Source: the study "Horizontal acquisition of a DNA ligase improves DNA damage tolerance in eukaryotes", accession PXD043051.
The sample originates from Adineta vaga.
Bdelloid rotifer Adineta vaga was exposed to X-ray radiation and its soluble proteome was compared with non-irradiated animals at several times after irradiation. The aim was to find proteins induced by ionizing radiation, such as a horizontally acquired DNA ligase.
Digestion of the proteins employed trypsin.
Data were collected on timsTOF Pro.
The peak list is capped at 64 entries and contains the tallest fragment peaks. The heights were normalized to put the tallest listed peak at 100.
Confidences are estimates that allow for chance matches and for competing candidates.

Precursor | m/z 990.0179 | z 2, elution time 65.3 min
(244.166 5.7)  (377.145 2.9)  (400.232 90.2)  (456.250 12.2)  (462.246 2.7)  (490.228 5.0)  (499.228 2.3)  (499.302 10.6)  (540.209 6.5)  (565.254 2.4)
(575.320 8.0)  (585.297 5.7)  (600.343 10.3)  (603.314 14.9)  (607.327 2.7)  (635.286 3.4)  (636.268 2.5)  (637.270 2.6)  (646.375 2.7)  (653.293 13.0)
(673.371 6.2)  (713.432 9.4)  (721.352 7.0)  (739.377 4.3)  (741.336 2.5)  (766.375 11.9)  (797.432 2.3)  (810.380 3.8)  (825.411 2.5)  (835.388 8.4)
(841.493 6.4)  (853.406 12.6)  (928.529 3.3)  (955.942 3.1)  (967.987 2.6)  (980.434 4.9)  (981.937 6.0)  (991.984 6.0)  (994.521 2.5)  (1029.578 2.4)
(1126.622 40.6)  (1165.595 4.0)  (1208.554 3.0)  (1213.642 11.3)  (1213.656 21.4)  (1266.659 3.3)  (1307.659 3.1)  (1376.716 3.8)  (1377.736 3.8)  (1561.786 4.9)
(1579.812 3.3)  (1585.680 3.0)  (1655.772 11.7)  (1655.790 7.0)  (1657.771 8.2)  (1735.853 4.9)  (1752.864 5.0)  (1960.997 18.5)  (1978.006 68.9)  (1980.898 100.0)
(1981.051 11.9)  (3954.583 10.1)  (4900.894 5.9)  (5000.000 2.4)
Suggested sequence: IINDFYSPTSQLTVPQR (high, 99%)
Mods: none
Monoisotopic mass: 1978.0160 Da
Bond coverage: 12 of 16
Precursor neutral mass: 1978.021 Da
Assignments:
  400.232 y3
  499.302 y4
  600.343 y5
  713.432 y6
  841.493 y7
  928.529 y8
  1029.578 y9
  1126.622 y10
  1213.656 y11
  607.327 y11++
  1376.716 y12
  1752.864 y15
  456.250 b4
  603.314 b5
  766.375 b6
  853.406 b7
  1579.812 b14
  1735.853 y15-NH3
  585.297 b5-H2O
  835.388 b7-H2O
  1561.786 b14-H2O
  575.320 a5
  825.411 a7
  377.145 int NDF
  490.228 int INDF
  540.209 int NDFY